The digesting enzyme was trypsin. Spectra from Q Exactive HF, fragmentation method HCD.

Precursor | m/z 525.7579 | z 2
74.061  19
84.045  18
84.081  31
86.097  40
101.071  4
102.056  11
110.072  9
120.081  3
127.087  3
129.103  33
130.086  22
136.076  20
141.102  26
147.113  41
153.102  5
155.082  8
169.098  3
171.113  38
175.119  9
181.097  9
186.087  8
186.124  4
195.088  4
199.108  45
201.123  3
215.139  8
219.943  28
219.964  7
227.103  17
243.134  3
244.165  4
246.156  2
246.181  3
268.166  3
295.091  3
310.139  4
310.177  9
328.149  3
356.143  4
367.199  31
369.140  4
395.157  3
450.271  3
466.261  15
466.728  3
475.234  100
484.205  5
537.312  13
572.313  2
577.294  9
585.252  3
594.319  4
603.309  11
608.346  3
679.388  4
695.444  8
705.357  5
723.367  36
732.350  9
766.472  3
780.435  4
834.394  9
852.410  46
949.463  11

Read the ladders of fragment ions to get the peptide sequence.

Precursor at m/z 525.7579 and 2+, hence neutral mass 1049.501 Da.

y ladder, starting at 19.018 for water plus a proton, read from the C-terminus:
y1 147.113: +128.095 = K
y2 310.177: +163.064 = Y
y3 367.199: +57.022 = G
y5 594.319: +227.120 = possibly A + R, or L/I + N, or Q + V (order not shown)
y6 723.367: +129.048 = E
y7 852.410: +129.043 = E
y8 949.463: +97.053 = P
Gap from the last y ion to MH+: 101.05 = T

For the b series, read from the N-terminus and start from a proton (1.007):
b2 199.108: +198.101 = possibly P + T (order not shown)
b3 328.149: +129.041 = E
b5 585.252: +257.103 = possibly A + W, or C(+57.02) + P, or E + Q (order not shown)

Given the precursor mass, the b ion at 585.252 and the y ion at 594.319 break bonds that are 128.06 apart: Q
Given the precursor mass, the b ion at 585.252 and the y ion at 367.199 break bonds that are 99.06 apart: V

Match: TPEEQVGYK, calculated mass 1049.503 Da.

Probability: 99%
Fragment annotation: 74.06 = a1, 84.05 = imm. E-H2O, 84.08 = imm. K-NH3, 101.07 = imm. Q, 102.06 = imm. E, 129.10 = y1-H2O, 130.09 = y1-NH3, 136.08 = imm. Y, 147.11 = y1, 171.11 = a2, 181.10 = b2-H2O, 199.11 = b2, 227.10 = int PE, 310.14 = b3-H2O, 310.18 = y2, 328.15 = b3, 356.14 = int PEE, 367.20 = y3, 475.23 = y8++, 484.21 = int PEEQ, 577.29 = y5-NH3, 585.25 = b5, 594.32 = y5, 705.36 = y6-H2O, 723.37 = y6, 834.39 = y7-H2O, 852.41 = y7, 949.46 = y8